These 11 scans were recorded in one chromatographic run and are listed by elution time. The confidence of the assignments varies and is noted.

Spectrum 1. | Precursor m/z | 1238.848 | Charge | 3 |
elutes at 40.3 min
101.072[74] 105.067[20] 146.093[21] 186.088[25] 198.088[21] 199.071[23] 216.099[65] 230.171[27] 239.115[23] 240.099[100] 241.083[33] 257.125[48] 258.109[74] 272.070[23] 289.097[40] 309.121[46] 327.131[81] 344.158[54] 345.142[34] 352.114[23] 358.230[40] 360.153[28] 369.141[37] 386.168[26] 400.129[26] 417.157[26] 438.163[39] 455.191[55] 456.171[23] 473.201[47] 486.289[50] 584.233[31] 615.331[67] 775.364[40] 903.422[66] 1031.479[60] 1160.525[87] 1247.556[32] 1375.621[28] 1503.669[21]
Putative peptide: [+229.1629]-QQEC[+57.0215]QQESQQEC[+57.0215]QQESQQESQQESQQGSS
Probability correct: 0.90
Also possible: none
Peaks accounted for: 101.072 -> Imm-Q | 230.171 -> intact tag | 327.131 -> QES-H2O internal | 344.158 -> SQQ internal | 345.142 -> QES internal | 358.230 -> b1 | 360.153 -> y4-H2O | 386.168 -> QQE internal | 417.157 -> C[+57.0215]QQ internal | 473.201 -> QQES internal | 486.289 -> b2 | 615.331 -> b3 | 775.364 -> b4 | 903.422 -> b5 | 1031.479 -> b6 | 1160.525 -> b7 | 1247.556 -> b8 | 1375.621 -> b9 | 1503.669 -> b10

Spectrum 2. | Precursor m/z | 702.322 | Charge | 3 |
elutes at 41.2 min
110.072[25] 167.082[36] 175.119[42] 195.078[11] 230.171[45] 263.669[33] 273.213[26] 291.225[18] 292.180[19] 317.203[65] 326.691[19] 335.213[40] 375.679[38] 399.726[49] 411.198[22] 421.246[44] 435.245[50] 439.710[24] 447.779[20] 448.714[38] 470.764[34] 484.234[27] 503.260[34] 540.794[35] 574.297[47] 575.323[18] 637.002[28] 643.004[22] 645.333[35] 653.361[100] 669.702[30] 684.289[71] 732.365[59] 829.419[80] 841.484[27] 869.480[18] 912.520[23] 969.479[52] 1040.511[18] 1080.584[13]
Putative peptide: [+229.1629]-RAS[+79.9663]GSAGAAAS[+79.9663]PSAAAAGER
Probability correct: 0.98
Also possible: none
Peaks accounted for: 175.119 -> y1 | 230.171 -> intact tag | 263.669 -> b3-H3PO4++ | 292.180 -> b4-H3PO4++ | 375.679 -> b5-H2O++ | 399.726 -> b7-H3PO4++ | 411.198 -> b6-H2O++ | 435.245 -> b8-H3PO4++ | 439.710 -> b7-H2O++ | 448.714 -> b7++ | 470.764 -> b9-H3PO4++ | 484.234 -> b8++ | 503.260 -> y5 | 574.297 -> y6 | 645.333 -> y7 | 732.365 -> y8 | 829.419 -> y9 | 869.480 -> b8-H3PO4 | 969.479 -> y11-H3PO4 | 1040.511 -> y12-H3PO4

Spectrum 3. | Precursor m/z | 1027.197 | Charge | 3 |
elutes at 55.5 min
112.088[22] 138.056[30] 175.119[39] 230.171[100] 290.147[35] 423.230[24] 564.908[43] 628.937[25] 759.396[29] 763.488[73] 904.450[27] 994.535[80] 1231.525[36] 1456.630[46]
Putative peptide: [+229.1629]-K[+229.1629]K[+229.1629]LAAGAES[+79.9663]PQPASGNSPSEDDR
Probability correct: 0.90
Also possible: none
Peaks accounted for: 112.088 -> Imm-R-NH3 | 175.119 -> y1 | 230.171 -> intact tag | 290.147 -> y2 | 564.908 -> b4++ | 628.937 -> b6++ | 763.488 -> b9-H3PO4++ | 994.535 -> p-H3PO4+++ | 1231.525 -> y12 | 1456.630 -> y14

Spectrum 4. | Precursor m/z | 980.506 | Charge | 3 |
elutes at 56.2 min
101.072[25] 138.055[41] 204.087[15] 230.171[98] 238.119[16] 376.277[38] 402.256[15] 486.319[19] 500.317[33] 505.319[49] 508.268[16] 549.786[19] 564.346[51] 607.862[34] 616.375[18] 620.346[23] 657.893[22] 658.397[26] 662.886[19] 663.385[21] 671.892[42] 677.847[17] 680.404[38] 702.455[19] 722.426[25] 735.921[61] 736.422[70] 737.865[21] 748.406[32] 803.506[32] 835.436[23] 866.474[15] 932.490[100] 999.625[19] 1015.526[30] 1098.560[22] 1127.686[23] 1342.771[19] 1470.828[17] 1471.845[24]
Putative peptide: [+229.1629]-DK[+229.1629]TPVQSQQPSATT[+79.9663]PSGADEK[+229.1629]
Probability correct: 0.95
Also possible: none
Peaks accounted for: 101.072 -> Imm-Q | 230.171 -> intact tag | 376.277 -> y1 | 402.256 -> b3++ | 500.317 -> b5++ | 505.319 -> y2 | 508.268 -> y8-H3PO4++ | 564.346 -> b6++ | 607.862 -> b7++ | 620.346 -> y3 | 662.886 -> b8-H2O++ | 663.385 -> b8-H2O++ 13C | 671.892 -> b8++ | 702.455 -> b2 | 735.921 -> b9++ | 736.422 -> b9++ 13C | 748.406 -> y5 | 803.506 -> b3 | 835.436 -> y6 | 932.490 -> y7 | 999.625 -> b5 | 1015.526 -> y8-H3PO4 | 1127.686 -> b6 | 1342.771 -> b8 | 1470.828 -> b9

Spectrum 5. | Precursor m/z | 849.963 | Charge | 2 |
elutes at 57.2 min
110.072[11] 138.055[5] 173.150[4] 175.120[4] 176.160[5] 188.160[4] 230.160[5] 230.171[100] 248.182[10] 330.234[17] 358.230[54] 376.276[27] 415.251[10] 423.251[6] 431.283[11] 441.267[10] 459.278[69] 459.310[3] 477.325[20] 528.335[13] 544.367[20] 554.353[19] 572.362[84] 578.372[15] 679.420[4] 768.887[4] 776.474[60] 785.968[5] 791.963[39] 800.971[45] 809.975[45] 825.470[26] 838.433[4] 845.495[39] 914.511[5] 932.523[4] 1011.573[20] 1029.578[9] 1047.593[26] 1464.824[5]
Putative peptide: [+229.1629]-QTLPSS[+79.9663]PTTTK[+229.1629]
Probability correct: 0.95
Also possible: none
Peaks accounted for: 230.171 -> intact tag | 330.234 -> a1 | 358.230 -> b1 | 376.276 -> y1 | 423.251 -> y6-H3PO4++ | 431.283 -> a2 | 441.267 -> b2-H2O | 459.278 -> b2 | 459.310 -> y2-H2O | 477.325 -> y2 | 544.367 -> a3 | 554.353 -> b3-H2O | 572.362 -> b3 | 578.372 -> y3 | 679.420 -> y4 | 776.474 -> y5 | 800.971 -> p-H3PO4++ | 825.470 -> b6-H3PO4 | 845.495 -> y6-H3PO4 | 932.523 -> y7-H3PO4 | 1029.578 -> y8-H3PO4

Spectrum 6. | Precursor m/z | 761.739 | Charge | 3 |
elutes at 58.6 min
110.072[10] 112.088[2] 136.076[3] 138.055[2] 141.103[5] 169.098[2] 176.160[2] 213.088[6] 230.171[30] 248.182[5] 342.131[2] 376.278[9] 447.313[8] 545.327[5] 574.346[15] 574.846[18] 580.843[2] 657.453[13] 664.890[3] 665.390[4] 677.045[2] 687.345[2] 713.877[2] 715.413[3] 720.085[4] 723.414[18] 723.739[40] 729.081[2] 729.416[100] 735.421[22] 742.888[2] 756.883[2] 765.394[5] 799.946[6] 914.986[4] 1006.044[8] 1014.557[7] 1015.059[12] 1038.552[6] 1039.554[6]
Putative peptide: [+229.1629]-SNRPVS[+79.9663]ADGNYRPLAK[+229.1629]
Probability correct: 0.75
Also possible: [+229.1629]-S[+79.9663]NRPVSADGNYRPLAK[+229.1629] (0.10)
Peaks accounted for (best match): 112.088 -> Imm-R-NH3 | 136.076 -> Imm-Y | 230.171 -> intact tag | 376.278 -> y1 | 447.313 -> y2 | 574.346 -> y8++ | 574.846 -> y8++ 13C | 657.453 -> y4 | 729.081 -> p-H3PO4+++ | 799.946 -> y13-H3PO4++ | 1038.552 -> b8-H3PO4 | 1039.554 -> b8-H3PO4 13C

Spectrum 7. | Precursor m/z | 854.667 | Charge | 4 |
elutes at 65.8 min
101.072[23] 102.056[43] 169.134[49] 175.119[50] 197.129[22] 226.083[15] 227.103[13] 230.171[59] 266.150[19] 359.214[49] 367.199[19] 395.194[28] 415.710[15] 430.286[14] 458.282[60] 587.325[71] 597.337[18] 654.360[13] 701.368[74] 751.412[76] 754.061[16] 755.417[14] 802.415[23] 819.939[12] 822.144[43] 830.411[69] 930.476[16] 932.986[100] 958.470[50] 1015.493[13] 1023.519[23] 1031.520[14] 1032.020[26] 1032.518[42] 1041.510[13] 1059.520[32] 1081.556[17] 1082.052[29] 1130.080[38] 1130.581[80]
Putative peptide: [+229.1629]-EVENEQTPVS[+79.9663]EPEEEK[+229.1629]GSQPGPPVER
Probability correct: 0.99
Also possible: none
Peaks accounted for: 101.072 -> Imm-Q | 102.056 -> Imm-E | 169.134 -> PV-CO internal | 175.119 -> y1 | 197.129 -> PV internal | 227.103 -> EP internal | 230.171 -> intact tag | 359.214 -> b1 | 430.286 -> a2 | 458.282 -> b2 | 587.325 -> b3 | 597.337 -> y5 | 654.360 -> y6 | 701.368 -> b4 | 751.412 -> y7 | 755.417 -> y12++ | 802.415 -> a5 | 819.939 -> y13++ | 830.411 -> b5 | 930.476 -> a6 | 932.986 -> y15++ | 958.470 -> b6 | 1023.519 -> y10 | 1031.520 -> a7 | 1032.020 -> y17-H3PO4++ | 1032.518 -> y17-H3PO4++ 13C | 1041.510 -> b7-H2O | 1059.520 -> b7 | 1081.556 -> y18-H3PO4++ | 1082.052 -> y18-H3PO4++ 13C | 1130.080 -> y19-H3PO4++ | 1130.581 -> y19-H3PO4++ 13C

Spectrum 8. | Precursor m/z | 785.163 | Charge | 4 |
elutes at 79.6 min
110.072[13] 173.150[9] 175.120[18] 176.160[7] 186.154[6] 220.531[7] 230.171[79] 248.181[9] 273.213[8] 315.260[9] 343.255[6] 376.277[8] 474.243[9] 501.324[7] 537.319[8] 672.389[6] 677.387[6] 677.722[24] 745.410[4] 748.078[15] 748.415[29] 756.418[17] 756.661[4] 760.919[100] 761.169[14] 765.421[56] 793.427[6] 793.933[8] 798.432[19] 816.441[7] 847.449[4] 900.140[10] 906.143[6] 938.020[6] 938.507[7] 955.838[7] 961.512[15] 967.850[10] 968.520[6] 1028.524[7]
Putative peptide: [+229.1629]-LGTGGGGSPDK[+229.1629]S[+79.9663]PSAQELK[+229.1629]EQGNR
Probability correct: 0.85
Also possible: another sequence or form (0.15)
Peaks accounted for: 175.120 -> y1 | 230.171 -> intact tag | 315.260 -> a1 | 343.255 -> b1 | 474.243 -> y4 | 501.324 -> b3 | 537.319 -> y7++ | 672.389 -> b6 | 793.427 -> y12++ | 793.933 -> y12++ 13C | 798.432 -> b8-H2O | 816.441 -> b8 | 1028.524 -> b10

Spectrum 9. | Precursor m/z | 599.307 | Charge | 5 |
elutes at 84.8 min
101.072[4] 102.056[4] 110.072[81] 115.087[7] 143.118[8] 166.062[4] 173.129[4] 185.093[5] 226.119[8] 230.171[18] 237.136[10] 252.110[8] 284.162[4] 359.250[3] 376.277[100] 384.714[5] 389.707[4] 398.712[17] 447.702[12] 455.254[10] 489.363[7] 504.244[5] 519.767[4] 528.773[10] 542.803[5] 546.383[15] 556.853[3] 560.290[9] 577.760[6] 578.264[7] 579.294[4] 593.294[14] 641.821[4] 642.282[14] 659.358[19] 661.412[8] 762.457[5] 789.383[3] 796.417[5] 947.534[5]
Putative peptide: [+229.1629]-SSSS[+79.9663]VHLM[+15.9949]EPQTTVVHNATDGIK[+229.1629]
Probability correct: 0.30
Also possible: [+229.1629]-S[+79.9663]SSSVHLM[+15.9949]EPQTTVVHNATDGIK[+229.1629] (0.25); [+229.1629]-SS[+79.9663]SSVHLM[+15.9949]EPQTTVVHNATDGIK[+229.1629] (0.20); [+229.1629]-SSS[+79.9663]SVHLM[+15.9949]EPQTTVVHNATDGIK[+229.1629] (0.20)
Peaks accounted for (best match): 101.072 -> Imm-Q | 102.056 -> Imm-E | 110.072 -> Imm-H | 226.119 -> PQ internal | 230.171 -> intact tag | 237.136 -> VH internal | 252.110 -> HN internal | 359.250 -> y1-NH3 | 376.277 -> y1 | 398.712 -> b6-H3PO4++ | 447.702 -> b6++ | 455.254 -> b7-H3PO4++ | 489.363 -> y2 | 504.244 -> b7++ | 528.773 -> b8-H3PO4++ | 542.803 -> y8++ | 546.383 -> y3 | 560.290 -> b4-H3PO4 | 577.760 -> b8++ | 578.264 -> b8++ 13C | 593.294 -> b9-H3PO4++ | 641.821 -> b10-H3PO4++ | 642.282 -> b9++ | 659.358 -> b5-H3PO4 | 661.412 -> y4 | 762.457 -> y5 | 796.417 -> b6-H3PO4 | 947.534 -> y7

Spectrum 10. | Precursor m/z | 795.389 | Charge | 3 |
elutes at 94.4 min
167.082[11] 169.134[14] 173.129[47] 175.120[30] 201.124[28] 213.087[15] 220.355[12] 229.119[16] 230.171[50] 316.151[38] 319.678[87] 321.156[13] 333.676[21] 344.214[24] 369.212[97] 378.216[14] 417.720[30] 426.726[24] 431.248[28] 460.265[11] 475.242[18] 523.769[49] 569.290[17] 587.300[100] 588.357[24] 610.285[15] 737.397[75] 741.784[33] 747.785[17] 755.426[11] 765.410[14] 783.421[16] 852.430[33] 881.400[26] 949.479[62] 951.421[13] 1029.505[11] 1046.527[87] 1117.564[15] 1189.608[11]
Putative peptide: [+229.1629]-NSSS[+79.9663]PVSLDAAPPDSVNVYR
Probability correct: 0.70
Also possible: [+229.1629]-NSS[+79.9663]SPVSLDAAPPDSVNVYR (0.30)
Peaks accounted for (best match): 173.129 -> SL-CO internal | 175.120 -> y1 | 201.124 -> SL internal | 213.087 -> PD internal | 229.119 -> LD internal | 230.171 -> intact tag | 316.151 -> SLD internal | 321.156 -> y2-NH3 | 344.214 -> b1 | 431.248 -> b2 | 475.242 -> y8++ | 523.769 -> y9++ | 587.300 -> b4-H3PO4 | 610.285 -> PPDSVN internal | 737.397 -> y6 | 783.421 -> b6-H3PO4 | 852.430 -> y7 | 881.400 -> b6 | 949.479 -> y8 | 1029.505 -> y9-NH3 | 1046.527 -> y9 | 1117.564 -> y10

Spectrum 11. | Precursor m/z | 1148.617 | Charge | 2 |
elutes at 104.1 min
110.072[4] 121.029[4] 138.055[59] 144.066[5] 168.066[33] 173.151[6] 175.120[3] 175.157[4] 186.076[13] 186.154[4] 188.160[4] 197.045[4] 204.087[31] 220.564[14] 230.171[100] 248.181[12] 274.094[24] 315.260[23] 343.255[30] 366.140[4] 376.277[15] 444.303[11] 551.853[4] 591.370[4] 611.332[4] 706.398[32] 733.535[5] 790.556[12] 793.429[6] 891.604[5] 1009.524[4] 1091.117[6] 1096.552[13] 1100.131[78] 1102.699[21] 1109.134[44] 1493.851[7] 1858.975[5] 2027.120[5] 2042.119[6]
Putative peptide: [+229.1629]-LTFDSSFS[+79.9663]PNTGK[+229.1629]K[+229.1629]
Probability correct: 0.85
Also possible: [+229.1629]-LTFDSS[+79.9663]FSPNTGK[+229.1629]K[+229.1629] (0.10)
Peaks accounted for (best match): 230.171 -> intact tag | 315.260 -> a1 | 343.255 -> b1 | 376.277 -> y1 | 444.303 -> b2 | 591.370 -> b3 | 706.398 -> b4 | 733.535 -> y2 | 790.556 -> y3 | 793.429 -> b5 | 891.604 -> y4 | 1009.524 -> b7-H2O | 1096.552 -> b8-H3PO4 | 1102.699 -> y6

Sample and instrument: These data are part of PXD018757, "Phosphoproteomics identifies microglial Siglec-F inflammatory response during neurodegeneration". organism=Mus musculus. Cleaved with trypsin. Fragmentation was done with HCD.